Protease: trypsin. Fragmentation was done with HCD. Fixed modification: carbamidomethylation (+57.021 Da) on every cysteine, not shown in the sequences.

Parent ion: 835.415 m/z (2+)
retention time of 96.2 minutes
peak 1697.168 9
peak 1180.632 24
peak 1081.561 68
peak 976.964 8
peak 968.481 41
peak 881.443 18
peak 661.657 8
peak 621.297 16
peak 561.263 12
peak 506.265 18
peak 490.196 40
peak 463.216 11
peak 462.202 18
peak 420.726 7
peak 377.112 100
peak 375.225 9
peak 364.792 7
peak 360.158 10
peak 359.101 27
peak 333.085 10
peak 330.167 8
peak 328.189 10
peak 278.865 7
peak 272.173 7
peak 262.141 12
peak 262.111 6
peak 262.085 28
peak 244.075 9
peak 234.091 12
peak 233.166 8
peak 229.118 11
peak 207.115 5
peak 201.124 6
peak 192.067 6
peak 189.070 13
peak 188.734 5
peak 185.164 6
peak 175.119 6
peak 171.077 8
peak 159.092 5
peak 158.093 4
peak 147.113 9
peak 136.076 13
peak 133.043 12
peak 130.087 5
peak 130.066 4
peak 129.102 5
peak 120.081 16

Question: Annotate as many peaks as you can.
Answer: b3 = 377.112; y9 = 1081.561; y8 = 968.481; b4 = 490.196; b2 = 262.085; b3-18 = 359.101; y10 = 1180.632; a4 = 462.202; y7 = 881.443; y4 = 506.265; y5 = 621.297; immonium F = 120.081; a2 = 234.091; y2 = 262.141; a1 = 133.043; int(DL) = 229.118; int(DLV) = 328.189; int(IDM) = 360.158; b2-18 = 244.075; y1 = 147.113; y3 = 375.225; int(TDL) = 330.167; int(IS) = 201.124; y1-18 = 129.102; y1-17 = 130.087

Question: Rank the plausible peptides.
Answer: CTDLVISFIDMLDK [0.99]

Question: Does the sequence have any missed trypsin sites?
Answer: Missed cleavages: none.

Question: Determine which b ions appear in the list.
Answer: b2, b3 and b4.